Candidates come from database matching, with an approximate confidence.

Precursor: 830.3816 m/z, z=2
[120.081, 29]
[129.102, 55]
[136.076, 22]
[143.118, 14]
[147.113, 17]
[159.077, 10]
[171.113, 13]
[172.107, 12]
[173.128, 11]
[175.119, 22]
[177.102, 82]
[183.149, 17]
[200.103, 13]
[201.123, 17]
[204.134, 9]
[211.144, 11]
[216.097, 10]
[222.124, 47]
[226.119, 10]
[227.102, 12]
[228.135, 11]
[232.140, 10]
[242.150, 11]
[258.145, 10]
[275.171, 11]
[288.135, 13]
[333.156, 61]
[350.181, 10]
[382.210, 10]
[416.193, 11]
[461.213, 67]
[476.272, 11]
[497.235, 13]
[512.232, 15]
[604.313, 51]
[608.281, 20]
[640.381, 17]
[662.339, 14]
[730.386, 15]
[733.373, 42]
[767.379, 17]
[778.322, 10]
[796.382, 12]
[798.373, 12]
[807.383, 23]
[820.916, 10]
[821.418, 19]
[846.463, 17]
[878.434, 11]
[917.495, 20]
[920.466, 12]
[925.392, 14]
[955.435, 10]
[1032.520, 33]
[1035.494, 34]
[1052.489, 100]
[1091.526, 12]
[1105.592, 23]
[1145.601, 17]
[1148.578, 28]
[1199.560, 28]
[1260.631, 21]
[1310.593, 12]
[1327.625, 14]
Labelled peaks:
y10 1052.489
a1 177.102
b3 461.213
b2 333.156
y1-H2O 129.102
y6 604.313
Imm-F 120.081
y11 1199.560
Imm-Y 136.076
b4 608.281
y1 147.113
y7 767.379
y12 1327.625
y12-NH3 1310.593
y3 275.171
y3-NH3 258.145
y9 955.435
y2 204.134
Leading candidate: [Carbamidomethyl]-FQQFPGMYPTMAGK - uncertain
Precursor neutral mass: 1658.749 Da

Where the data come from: Sample conditions: organism: Synechococcus; treatment: cyanophage infection. Proteins were proteolysed with trypsin. Acquisition details: instrument Q Exactive, fragmentation HCD.